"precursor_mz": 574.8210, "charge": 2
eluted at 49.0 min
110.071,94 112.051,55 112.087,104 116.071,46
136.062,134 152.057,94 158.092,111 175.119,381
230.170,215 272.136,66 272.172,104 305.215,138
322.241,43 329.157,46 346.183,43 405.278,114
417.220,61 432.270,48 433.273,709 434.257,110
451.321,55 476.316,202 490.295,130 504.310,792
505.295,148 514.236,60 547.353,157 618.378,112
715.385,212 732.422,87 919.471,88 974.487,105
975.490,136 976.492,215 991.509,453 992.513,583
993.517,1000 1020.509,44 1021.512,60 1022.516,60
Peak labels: {"R-NH3 immonium": 112.087, "y1-NH3": 158.092, "y1": 175.119, "y2-NH3": 272.136, "tag ion": 305.215, "y3-NH3": 329.157, "y3": 346.183, "y4": 417.220, "b1": 434.257, "b2": 505.295, "y5-NH3": 514.236, "b3": 618.378, "y7": 715.385, "b4": 732.422}
Likeliest peptide: [TMTpro]-EALNAGNR
Reliability: 99%
Alternative assignments: none found
Elemental formula: C41[13C]7H82N14[15N]2O16 | Precursor mass error: +0.4 ppm | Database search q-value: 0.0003 | From protein: DnaJ homolog subfamily B member 14 (DNAJB14, Q8TBM8) | Location: 17-24 | Organism: Homo sapiens | Stretches of unproven order: G6-N7

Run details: Taxon: Homo sapiens. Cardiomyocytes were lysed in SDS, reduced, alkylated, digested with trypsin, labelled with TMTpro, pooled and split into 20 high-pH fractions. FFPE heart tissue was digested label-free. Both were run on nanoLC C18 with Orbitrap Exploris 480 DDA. Cleaved with trypsin. The instrument was Orbitrap Exploris 480, and the fragmentation method was HCD.